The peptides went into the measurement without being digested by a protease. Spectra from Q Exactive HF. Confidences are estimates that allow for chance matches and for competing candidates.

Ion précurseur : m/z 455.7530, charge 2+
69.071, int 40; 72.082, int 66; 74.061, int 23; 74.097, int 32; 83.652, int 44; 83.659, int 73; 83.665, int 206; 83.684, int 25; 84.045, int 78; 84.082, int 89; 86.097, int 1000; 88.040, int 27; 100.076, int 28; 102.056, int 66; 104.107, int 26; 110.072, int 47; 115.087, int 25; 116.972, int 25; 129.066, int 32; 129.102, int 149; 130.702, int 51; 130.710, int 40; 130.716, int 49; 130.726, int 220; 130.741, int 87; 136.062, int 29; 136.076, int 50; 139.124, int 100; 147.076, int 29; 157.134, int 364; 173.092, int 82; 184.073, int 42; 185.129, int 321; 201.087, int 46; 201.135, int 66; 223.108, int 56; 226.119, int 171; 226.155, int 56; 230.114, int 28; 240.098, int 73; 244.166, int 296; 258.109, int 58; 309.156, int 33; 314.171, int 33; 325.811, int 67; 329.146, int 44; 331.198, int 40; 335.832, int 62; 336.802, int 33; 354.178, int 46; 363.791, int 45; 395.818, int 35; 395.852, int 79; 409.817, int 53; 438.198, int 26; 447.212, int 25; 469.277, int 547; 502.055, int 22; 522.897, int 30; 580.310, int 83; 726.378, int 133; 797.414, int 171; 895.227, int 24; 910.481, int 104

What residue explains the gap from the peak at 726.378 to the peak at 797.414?
The spacing of 71.036 matches alanine (A), whose residue mass is 71.037.

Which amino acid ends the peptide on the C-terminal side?
Lysine, symbol K.

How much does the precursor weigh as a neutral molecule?
That works out to 909.491 Da: (m/z − 1.00728) × 2.

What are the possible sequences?
IAEQPQPK, near certain

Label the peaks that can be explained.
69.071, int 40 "?"; 72.082, int 66 "?"; 74.061, int 23 "?"; 74.097, int 32 "?"; 83.652, int 44 "?"; 83.659, int 73 "?"; 83.665, int 206 "?"; 83.684, int 25 "?"; 84.045, int 78 "immonium E-H2O"; 84.082, int 89 "immonium K-NH3"; 86.097, int 1000 "immonium L/I"; 88.040, int 27 "?"; 100.076, int 28 "?"; 102.056, int 66 "immonium E"; 104.107, int 26 "?"; 110.072, int 47 "?"; 115.087, int 25 "?"; 116.972, int 25 "?"; 129.066, int 32 "?"; 129.102, int 149 "y1-H2O"; 130.702, int 51 "?"; 130.710, int 40 "?"; 130.716, int 49 "?"; 130.726, int 220 "?"; 130.741, int 87 "?"; 136.062, int 29 "?"; 136.076, int 50 "?"; 139.124, int 100 "?"; 147.076, int 29 "?"; 157.134, int 364 "a2"; 173.092, int 82 "internal-AE-CO"; 184.073, int 42 "?"; 185.129, int 321 "b2"; 201.087, int 46 "internal-AE"; 201.135, int 66 "?"; 223.108, int 56 "?"; 226.119, int 171 "internal-QP"; 226.155, int 56 "y2-H2O"; 230.114, int 28 "internal-EQ-CO"; 240.098, int 73 "internal-EQ-H2O"; 244.166, int 296 "y2"; 258.109, int 58 "internal-EQ"; 309.156, int 33 "?"; 314.171, int 33 "b3"; 325.811, int 67 "?"; 329.146, int 44 "internal-AEQ"; 331.198, int 40 "?"; 335.832, int 62 "?"; 336.802, int 33 "?"; 354.178, int 46 "internal-QPQ"; 363.791, int 45 "?"; 395.818, int 35 "?"; 395.852, int 79 "?"; 409.817, int 53 "?"; 438.198, int 26 "?"; 447.212, int 25 "?"; 469.277, int 547 "y4"; 502.055, int 22 "?"; 522.897, int 30 "?"; 580.310, int 83 "y5-NH3"; 726.378, int 133 "y6"; 797.414, int 171 "y7"; 895.227, int 24 "?"; 910.481, int 104 "?"

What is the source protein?
CDC42 small effector protein 2 (CDC42SE2, Q9NRR3), residues 12 to 19.

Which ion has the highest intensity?
That's immonium L/I at m/z 86.097, in other words the immonium ion of leucine or isoleucine.